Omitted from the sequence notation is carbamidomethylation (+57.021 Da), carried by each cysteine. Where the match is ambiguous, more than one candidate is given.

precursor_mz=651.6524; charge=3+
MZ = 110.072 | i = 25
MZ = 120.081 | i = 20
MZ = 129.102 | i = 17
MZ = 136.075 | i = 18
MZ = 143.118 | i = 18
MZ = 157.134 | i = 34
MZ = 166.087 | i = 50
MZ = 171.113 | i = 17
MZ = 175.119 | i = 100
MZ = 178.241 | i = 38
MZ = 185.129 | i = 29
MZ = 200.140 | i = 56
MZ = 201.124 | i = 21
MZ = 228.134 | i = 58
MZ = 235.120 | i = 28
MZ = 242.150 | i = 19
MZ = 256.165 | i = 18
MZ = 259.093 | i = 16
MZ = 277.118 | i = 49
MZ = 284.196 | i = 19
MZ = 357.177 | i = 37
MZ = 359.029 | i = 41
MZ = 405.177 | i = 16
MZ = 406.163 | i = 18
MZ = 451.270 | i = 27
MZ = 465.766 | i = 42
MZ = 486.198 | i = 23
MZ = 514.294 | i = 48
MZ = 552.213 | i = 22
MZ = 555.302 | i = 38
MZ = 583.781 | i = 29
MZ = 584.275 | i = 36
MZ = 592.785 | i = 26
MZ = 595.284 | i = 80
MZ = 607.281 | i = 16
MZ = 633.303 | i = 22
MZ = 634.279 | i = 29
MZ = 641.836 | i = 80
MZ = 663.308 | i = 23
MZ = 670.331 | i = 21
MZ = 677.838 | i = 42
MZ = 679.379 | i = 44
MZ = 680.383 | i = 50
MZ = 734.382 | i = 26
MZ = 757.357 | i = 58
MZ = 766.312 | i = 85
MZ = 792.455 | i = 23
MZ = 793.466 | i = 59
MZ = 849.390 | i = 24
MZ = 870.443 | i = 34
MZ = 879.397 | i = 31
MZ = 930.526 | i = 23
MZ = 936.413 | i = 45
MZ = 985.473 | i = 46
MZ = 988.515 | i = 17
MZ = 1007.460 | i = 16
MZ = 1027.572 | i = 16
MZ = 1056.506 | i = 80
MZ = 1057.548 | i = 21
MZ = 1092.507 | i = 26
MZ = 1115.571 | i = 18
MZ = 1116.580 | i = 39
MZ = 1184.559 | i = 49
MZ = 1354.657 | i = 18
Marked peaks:
175.119 → y1
555.302 → y5
670.331 → y6
757.357 → y7
870.443 → y8
985.473 → y9
1056.506 → y10
1184.559 → y11
592.785 → y11++
1354.657 → y13
677.838 → y13++
734.382 → y14++
486.198 → b6
583.781 → y11-H2O++
584.275 → y11-NH3++
256.165 → internal AIA
284.196 → internal IAV
110.072 → immonium H
Interpretation: DGGGQAIAVQADISDHTAAR
Certainty: 0.99
Mods: none
Mass error: +0.3 ppm
Bond coverage: 10 of 19
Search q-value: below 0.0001
Stretches of unproven order: D1-A6, A8-V9, H16-A19
Looks chimeric with: IPGVSWGESSQR (2+), giving y6 663.308, y7 849.390, y8 936.413, y10 1092.507

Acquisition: Sample source (organism): Moorella thermoacetica ATCC 39073. Experimental condition: strain: ATCC 39073. Protein cleavage by trypsin. How were the spectra acquired? On Orbitrap Fusion Lumos, using HCD.